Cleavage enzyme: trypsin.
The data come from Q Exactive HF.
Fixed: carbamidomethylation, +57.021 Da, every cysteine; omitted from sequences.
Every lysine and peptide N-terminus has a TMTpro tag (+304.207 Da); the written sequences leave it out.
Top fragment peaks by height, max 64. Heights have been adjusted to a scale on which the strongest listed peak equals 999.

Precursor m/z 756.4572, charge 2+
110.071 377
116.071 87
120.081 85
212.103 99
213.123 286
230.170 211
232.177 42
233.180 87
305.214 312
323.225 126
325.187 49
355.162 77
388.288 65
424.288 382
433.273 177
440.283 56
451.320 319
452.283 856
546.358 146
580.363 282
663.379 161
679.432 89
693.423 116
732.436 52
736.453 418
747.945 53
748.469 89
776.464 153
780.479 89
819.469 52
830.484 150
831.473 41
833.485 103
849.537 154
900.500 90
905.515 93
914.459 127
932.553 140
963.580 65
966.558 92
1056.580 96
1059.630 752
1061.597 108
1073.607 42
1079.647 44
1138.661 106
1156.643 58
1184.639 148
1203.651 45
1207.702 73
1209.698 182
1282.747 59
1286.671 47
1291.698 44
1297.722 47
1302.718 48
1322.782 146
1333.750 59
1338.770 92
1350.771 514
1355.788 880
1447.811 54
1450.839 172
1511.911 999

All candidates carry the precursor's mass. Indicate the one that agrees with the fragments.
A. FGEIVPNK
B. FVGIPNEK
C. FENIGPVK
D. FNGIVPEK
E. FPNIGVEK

Option E, FPNIGVEK. The counts of b and y ions that match are 3 for A, 5 for B, 3 for C, 5 for D and 12 for E.

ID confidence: secure, 99%
Annotation: 120.081 Imm-F | 305.214 cleaved tag | 325.187 internal-PNI | 424.288 a1 | 451.320 y1 | 452.283 b1 | 580.363 y2 | 663.379 b3 | 679.432 y3 | 736.453 y4 | 747.945 parent-NH3^2+ | 748.469 a4 | 776.464 b4 | 833.485 b5 | 849.537 y5 | 932.553 b6 | 963.580 y6 | 1061.597 b7 | 1511.911 parent